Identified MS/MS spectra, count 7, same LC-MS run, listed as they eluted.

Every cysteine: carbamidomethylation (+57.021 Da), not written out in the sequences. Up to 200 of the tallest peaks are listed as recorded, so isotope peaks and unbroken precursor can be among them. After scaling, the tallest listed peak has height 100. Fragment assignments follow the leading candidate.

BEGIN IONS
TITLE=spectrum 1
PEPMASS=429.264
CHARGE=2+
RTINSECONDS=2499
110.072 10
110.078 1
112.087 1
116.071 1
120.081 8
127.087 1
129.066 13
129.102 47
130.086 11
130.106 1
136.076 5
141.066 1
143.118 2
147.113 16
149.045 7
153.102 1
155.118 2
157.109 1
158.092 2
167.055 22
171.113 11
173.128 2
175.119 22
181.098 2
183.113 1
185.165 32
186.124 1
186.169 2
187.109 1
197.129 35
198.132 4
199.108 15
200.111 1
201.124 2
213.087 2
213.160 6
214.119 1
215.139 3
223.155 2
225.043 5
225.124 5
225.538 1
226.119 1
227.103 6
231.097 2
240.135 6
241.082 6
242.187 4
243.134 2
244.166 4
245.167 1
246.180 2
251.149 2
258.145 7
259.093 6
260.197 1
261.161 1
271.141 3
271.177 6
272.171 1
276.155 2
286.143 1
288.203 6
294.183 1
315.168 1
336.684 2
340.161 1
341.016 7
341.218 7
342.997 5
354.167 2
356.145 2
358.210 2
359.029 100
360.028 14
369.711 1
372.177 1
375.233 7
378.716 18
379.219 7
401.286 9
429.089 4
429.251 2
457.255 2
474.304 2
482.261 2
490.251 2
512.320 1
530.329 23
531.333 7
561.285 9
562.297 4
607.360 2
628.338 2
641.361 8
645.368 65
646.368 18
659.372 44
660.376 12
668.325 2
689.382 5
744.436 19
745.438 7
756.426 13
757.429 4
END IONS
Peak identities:
| m/z | ion |
|---|---|
| 175.12 | y1+ +R |
| 288.20 | y2+ +I |
| 375.23 | y3+ +S |
| 474.30 | y4+ +V |
| 645.37 | y6+ +GN |
| 744.44 | y7+ +V |
| 213.16 | b2+ +IV |
| 157.11 | y1-H2O+ |
| 158.09 | y1-NH3+ |
| 271.18 | y2-NH3+ |
| 358.21 | y3-NH3+ |
| 628.34 | y6-NH3+ |
| 185.17 | a2+ |
| 242.19 | a3+ |
| 271.14 | int(VGN) |
| 112.09 | Imm-R-NH3 |
| 186.17 | a2+ iso1 |
| 646.37 | y6+ iso1 |
| 745.44 | y7+ iso1 |
Sequences that fit:
* IVGNVSIR (confident, 99%)
Modified residues: none; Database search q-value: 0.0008
Probable co-eluting peptide: TPEEILR [z=2] - b2+ 199.11, y3+ 401.29, y4+ 530.33, y5+ 659.37, y6+ 756.43

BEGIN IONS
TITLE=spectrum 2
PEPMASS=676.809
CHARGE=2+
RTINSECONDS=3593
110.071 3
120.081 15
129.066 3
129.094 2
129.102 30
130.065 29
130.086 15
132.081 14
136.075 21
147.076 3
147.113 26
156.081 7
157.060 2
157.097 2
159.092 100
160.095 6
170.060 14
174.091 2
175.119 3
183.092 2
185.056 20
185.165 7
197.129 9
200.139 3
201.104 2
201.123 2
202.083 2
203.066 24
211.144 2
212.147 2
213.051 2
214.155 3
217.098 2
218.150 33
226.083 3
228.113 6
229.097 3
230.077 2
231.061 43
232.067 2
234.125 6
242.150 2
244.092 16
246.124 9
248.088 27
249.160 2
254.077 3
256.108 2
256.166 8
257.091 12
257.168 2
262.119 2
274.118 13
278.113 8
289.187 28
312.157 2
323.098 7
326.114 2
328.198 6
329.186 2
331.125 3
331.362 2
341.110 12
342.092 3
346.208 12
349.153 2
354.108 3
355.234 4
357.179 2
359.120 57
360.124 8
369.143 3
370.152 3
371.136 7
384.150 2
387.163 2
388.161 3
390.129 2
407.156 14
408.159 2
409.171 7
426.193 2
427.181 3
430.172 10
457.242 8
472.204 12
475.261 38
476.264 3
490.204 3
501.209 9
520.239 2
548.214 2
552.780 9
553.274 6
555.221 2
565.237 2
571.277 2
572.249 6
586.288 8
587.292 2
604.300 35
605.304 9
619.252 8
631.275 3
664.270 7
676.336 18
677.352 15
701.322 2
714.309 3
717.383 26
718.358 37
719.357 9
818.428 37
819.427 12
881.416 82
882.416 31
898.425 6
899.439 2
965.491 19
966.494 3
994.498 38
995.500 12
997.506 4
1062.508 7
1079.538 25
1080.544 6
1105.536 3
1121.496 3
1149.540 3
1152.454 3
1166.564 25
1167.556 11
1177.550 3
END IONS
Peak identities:
| m/z | ion |
|---|---|
| 147.11 | y1+ +K |
| 218.15 | y2+ +A |
| 289.19 | y3+ +A |
| 475.26 | y4+ +W |
| 718.36 | y6+ +NE |
| 881.42 | y7+ +Y |
| 994.50 | y8+ +L |
| 231.06 | b2+ +DD |
| 359.12 | b3+ +Q |
| 472.20 | b4+ +L |
| 129.10 | y1-H2O+ |
| 130.09 | y1-NH3+ |
| 200.14 | y2-H2O+ |
| 201.12 | y2-NH3+ |
| 701.32 | y6-NH3+ |
| 1105.54 | y9-NH3+ |
| 552.78 | y9-H2O++ |
| 553.27 | y9-NH3++ |
| 213.05 | b2-H2O+ |
| 341.11 | b3-H2O+ |
| 342.09 | b3-NH3+ |
| 203.07 | a2+ |
| 331.13 | a3+ |
| 214.16 | int(QL-CO) |
| 242.15 | int(QL) |
| 244.09 | int(DQ) |
| 278.11 | int(YN) |
| 357.18 | int(DQL) |
| 407.16 | int(YNE) |
| 430.17 | int(NEW) |
| 501.21 | int(NEWA) |
| 520.24 | int(DQLY) |
| 136.08 | Imm-Y |
| 159.09 | Imm-W |
| 160.10 | Imm-W iso1 |
| 232.07 | b2+ iso1 |
| 360.12 | b3+ iso1 |
| 408.16 | int(YNE) iso1 |
| 476.26 | y4+ iso1 |
| 719.36 | y6+ iso1 |
| 882.42 | y7+ iso1 |
| 995.50 | y8+ iso1 |
Sequences that fit:
* DDQLYNEWAAK (confident, 99%)
Modified residues: none; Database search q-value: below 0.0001
Probable co-eluting peptide: WSNFTLEEQAK [z=2] - b2+ 274.12, y3+ 346.21, b3+ 388.16, y6+ 717.38, y7+ 818.43, y8+ 965.49, y9+ 1079.54, y10+ 1166.56

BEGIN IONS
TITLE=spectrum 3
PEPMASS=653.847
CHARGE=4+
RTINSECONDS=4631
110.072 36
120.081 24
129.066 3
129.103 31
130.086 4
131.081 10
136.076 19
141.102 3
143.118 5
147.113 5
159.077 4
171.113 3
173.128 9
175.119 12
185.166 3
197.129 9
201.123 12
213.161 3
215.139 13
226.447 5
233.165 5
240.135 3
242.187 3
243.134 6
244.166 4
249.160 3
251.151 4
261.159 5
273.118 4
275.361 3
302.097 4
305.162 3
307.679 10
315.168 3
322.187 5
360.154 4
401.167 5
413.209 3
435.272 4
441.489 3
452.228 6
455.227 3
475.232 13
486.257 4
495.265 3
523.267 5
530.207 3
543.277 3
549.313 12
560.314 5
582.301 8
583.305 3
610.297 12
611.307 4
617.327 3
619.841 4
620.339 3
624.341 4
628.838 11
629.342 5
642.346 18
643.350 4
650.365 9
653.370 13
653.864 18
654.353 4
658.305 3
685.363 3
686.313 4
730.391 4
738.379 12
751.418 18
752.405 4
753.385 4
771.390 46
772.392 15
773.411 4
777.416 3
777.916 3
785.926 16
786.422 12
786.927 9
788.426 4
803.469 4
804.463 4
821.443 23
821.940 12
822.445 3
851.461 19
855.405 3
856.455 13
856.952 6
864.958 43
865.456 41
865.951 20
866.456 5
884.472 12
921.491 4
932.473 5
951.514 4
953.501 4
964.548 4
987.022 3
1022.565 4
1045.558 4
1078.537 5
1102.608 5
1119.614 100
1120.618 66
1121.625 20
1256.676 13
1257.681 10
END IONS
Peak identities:
| m/z | ion |
|---|---|
| 175.12 | y1+ +R |
| 322.19 | y2+ +F |
| 435.27 | y3+ +L |
| 549.31 | y4+ +N |
| 650.37 | y5+ +T |
| 751.42 | y6+ +T |
| 1022.57 | y9+ +GTI |
| 1119.61 | y10+ +P |
| 560.31 | y10++ |
| 1256.68 | y11+ +H |
| 628.84 | y11++ |
| 785.93 | y14++ +NSL |
| 821.44 | y15++ +A |
| 864.96 | y16++ +S |
| 921.49 | y17++ +I |
| 242.19 | b2+ +LK |
| 486.26 | b4+ +ED |
| 543.28 | b5+ +G |
| 642.35 | b6+ +V |
| 771.39 | b7+ +E |
| 884.47 | b8+ +I |
| 305.16 | y2-NH3+ |
| 619.84 | y11-H2O++ |
| 777.42 | y14-NH3++ |
| 624.34 | b6-H2O+ |
| 753.39 | b7-H2O+ |
| 953.50 | b9-H2O+ |
| 738.38 | b14-H2O++ |
| 131.08 | int(SA-CO) |
| 159.08 | int(SA) |
| 173.13 | int(IS-CO) |
| 197.13 | int(TI-H2O) |
| 201.12 | int(IS) |
| 215.14 | int(TI) |
| 233.17 | int(LF-CO) |
| 243.13 | int(EI) |
| 251.15 | int(LH) |
| 261.16 | int(LF) |
| 273.12 | int(SAN) |
| 302.10 | int(EDG) |
| 315.17 | int(NSL) |
| 360.15 | int(SANS) |
| 401.17 | int(EDGV) |
| 452.23 | int(NSLH) |
| 110.07 | Imm-H |
| 120.08 | Imm-F |
| 620.34 | y11-H2O++ iso1 |
| 629.34 | y11++ iso1 |
| 643.35 | b6+ iso1 |
| 772.39 | b7+ iso1 |
| 777.92 | y14-NH3++ iso1 |
| 786.42 | y14++ iso1 |
| 786.93 | y14++ iso2 |
| 821.94 | y15++ iso1 |
| 822.45 | y15++ iso2 |
| 865.46 | y16++ iso1 |
| 865.95 | y16++ iso2 |
| 866.46 | y16++ iso3 |
| 1120.62 | y10+ iso1 |
| 1121.63 | y10+ iso2 |
| 1257.68 | y11+ iso1 |
Sequences that fit:
* LKEDGVEISANSLHPGTITTNLFR (confident, 99%)
Modified residues: none; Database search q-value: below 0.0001

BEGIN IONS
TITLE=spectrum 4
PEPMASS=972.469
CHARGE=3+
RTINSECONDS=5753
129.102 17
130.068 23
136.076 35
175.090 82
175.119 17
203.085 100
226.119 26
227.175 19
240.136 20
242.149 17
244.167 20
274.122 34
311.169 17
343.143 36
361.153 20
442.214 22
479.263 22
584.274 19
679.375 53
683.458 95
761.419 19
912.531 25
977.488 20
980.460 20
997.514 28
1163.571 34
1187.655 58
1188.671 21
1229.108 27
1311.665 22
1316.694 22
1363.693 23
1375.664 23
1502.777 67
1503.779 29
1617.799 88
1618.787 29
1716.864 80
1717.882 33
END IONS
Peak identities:
| m/z | ion |
|---|---|
| 244.17 | y2+ +PK |
| 683.46 | y6+ |
| 912.53 | y8+ +ND |
| 1187.66 | y10+ +FQ |
| 1316.69 | y11+ +E |
| 1502.78 | y12+ +W |
| 1617.80 | y13+ +D |
| 1716.86 | y14+ +V |
| 203.09 | b2+ +MA |
| 274.12 | b3+ +A |
| 361.15 | b4+ +S |
| 129.10 | y1-H2O+ |
| 343.14 | b4-H2O+ |
| 442.21 | b5-H2O+ |
| 175.09 | a2+ |
| 227.18 | int(LI) |
| 136.08 | Imm-Y |
| 1503.78 | y12+ iso1 |
| 1717.88 | y14+ iso1 |
Sequences that fit:
* MAASVANYDYIVDWEFQNDGLIRPK (probable, 90%)
Modified residues: none; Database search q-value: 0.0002

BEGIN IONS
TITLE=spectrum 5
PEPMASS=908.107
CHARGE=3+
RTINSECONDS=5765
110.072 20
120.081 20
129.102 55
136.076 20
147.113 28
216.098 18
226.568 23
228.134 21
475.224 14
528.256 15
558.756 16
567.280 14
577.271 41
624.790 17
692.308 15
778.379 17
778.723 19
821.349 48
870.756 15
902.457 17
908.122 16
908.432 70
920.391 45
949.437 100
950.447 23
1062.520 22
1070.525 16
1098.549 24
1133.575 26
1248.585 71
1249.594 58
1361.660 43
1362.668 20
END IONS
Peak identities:
| m/z | ion |
|---|---|
| 147.11 | y1+ +K |
| 577.27 | y5+ |
| 692.31 | y6+ +D |
| 821.35 | y7+ +E |
| 949.44 | y8+ +K |
| 475.22 | y8++ |
| 1062.52 | y9+ +I |
| 1133.58 | y10+ +A |
| 567.28 | y10++ |
| 228.13 | b2+ +IN |
| 528.26 | b4+ +YH |
| 920.39 | b7+ +NDY |
| 1248.59 | b10+ +LTN |
| 624.79 | b10++ |
| 1361.66 | b11+ +L |
| 129.10 | y1-H2O+ |
| 558.76 | b9-H2O++ |
| 216.10 | int(TN) |
| 110.07 | Imm-H |
| 136.08 | Imm-Y |
| 950.45 | y8+ iso1 |
| 1249.59 | b10+ iso1 |
| 1362.67 | b11+ iso1 |
Sequences that fit:
* INYHNDYLTNLLDAIKEDGCNVK (confident, 99%)
Modified residues: only the fixed ones; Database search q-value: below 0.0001

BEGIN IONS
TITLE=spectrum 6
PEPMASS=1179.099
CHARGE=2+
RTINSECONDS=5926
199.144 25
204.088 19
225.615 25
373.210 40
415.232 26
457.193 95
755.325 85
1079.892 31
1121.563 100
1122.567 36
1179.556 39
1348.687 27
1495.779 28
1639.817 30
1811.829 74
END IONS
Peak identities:
| m/z | ion |
|---|---|
| 1121.56 | y10+ |
| 1348.69 | y12+ +QV |
| 1495.78 | y13+ +F |
| 1639.82 | y15+ +GS |
| 1811.83 | y17+ +GD |
| 199.14 | b2+ +VV |
| 415.23 | b4-H2O+ |
| 1122.57 | y10+ iso1 |
Sequences that fit:
* VVSFIGDGSFQVTAQDVSTMIR (probable, 90%)
Modified residues: none; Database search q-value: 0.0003

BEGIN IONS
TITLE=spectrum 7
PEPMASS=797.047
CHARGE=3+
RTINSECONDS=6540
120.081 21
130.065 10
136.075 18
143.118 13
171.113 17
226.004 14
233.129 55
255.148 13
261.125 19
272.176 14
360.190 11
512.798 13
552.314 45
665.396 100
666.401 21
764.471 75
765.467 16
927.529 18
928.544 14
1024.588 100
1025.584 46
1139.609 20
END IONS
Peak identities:
| m/z | ion |
|---|---|
| 552.31 | y4+ |
| 665.40 | y5+ +I |
| 764.47 | y6+ +V |
| 927.53 | y7+ +Y |
| 1024.59 | y8+ +P |
| 512.80 | y8++ |
| 1139.61 | y9+ +D |
| 171.11 | b2+ +GL |
| 143.12 | a2+ |
| 233.13 | int(PY-CO) |
| 261.13 | int(PY) |
| 360.19 | int(PYV) |
| 120.08 | Imm-F |
| 136.08 | Imm-Y |
| 666.40 | y5+ iso1 |
| 1025.58 | y8+ iso1 |
Sequences that fit:
* GLENTDFLNDMDPYVILTYR (probable, 90%)
Modified residues: none; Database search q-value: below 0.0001

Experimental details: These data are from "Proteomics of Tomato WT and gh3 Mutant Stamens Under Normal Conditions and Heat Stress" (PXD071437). This one is from Solanum lycopersicum. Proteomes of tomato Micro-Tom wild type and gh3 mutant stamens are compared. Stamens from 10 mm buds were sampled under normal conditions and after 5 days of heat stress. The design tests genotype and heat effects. Proteins were cut into peptides with trypsin. Instrument for these spectra: Q Exactive.